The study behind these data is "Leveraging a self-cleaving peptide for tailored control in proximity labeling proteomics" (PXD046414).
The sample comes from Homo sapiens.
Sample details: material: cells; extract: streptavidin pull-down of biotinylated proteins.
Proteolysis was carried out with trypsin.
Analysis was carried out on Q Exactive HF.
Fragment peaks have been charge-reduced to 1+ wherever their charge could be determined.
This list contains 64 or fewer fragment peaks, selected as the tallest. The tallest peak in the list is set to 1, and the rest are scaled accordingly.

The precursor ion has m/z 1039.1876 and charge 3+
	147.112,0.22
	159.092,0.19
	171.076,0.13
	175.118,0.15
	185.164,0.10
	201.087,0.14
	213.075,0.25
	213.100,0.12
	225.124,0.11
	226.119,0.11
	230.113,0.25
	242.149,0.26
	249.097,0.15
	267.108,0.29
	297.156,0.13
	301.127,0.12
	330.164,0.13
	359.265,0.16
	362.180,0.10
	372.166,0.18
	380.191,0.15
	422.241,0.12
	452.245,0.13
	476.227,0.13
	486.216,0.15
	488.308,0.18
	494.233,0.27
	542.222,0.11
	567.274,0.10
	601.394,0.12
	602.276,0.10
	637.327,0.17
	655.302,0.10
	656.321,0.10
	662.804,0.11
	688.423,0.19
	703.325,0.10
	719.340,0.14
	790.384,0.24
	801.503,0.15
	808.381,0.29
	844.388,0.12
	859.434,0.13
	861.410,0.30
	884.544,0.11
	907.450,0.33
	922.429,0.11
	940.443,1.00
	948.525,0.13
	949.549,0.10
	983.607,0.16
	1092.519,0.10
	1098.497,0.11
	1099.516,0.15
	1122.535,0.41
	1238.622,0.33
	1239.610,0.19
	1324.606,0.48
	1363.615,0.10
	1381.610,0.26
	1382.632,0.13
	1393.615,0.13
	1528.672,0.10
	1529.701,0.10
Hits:
  EHLNPQAASGSTEATSGTSELVM[Oxidation]LSLELVK (99%)
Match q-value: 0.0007 | Source protein: Transformation/transcription domain-associated protein (TRRAP, Q9Y4A5) | Residues: 2303-2332 | Protein's organism: Homo sapiens | Neutral mass: 3114.541 Da
Matched peaks:
m/z 861.410: b8
m/z 267.108: b2
m/z 494.233: b4
m/z 230.113: internal AAS
m/z 790.384: b7
m/z 147.112: y1
m/z 688.423: y6
m/z 488.308: y4
m/z 359.265: y3
m/z 983.607: y9-64
m/z 380.191: b3
m/z 801.503: y7
m/z 249.097: b2-18
m/z 719.340: b6
m/z 476.227: b4-18
m/z 1393.615: b14
m/z 297.156: internal PQA
m/z 330.164: internal SEL
m/z 948.525: y8
m/z 601.394: y5
m/z 844.388: b8-17
m/z 884.544: y8-64
m/z 1092.519: b11
m/z 362.180: b3-18